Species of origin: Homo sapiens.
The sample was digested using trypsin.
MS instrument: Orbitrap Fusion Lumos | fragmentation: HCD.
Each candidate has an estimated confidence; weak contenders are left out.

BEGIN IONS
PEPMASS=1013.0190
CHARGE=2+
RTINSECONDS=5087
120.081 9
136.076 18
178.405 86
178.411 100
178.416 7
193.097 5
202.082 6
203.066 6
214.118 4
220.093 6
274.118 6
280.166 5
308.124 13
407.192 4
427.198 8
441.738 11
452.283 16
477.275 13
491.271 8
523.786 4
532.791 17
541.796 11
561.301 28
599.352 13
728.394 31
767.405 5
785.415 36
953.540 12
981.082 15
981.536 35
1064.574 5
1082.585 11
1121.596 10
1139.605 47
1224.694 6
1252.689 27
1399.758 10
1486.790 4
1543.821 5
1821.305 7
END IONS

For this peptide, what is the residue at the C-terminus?
Serine, S.

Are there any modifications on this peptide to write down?
Yes. Reportable: a TMTpro tag on the N-terminus.

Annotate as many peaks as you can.
ion	m/z
y(2)	220.09
b(1)	452.28
b(2)	599.35
b(3)	728.39
b(4)	785.42
b(6)	981.54
b(7)	1082.59
b(8)	1139.61
b(9)	1252.69
b(10)	1399.76
b(11)	1486.79
b(12)	1543.82
y(2)-H2O	202.08
y(2)-NH3	203.07
b(4)-H2O	767.41
b(7)-H2O	1064.57
b(8)-H2O	1121.60
a(6)	953.54
a(9)	1224.69
int VN	214.12
int SGY	308.12
int SGYV	407.19
immonium F	120.08
immonium Y	136.08

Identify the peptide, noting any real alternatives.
{"[+304.2071]-FFEGPVTGIFSGYVNS": 0.99}

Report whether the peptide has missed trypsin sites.
It has none.

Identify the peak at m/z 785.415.
The ion observed at m/z 785.415 is b(4). It represents the first 4 residues (FFEG), charge 1+.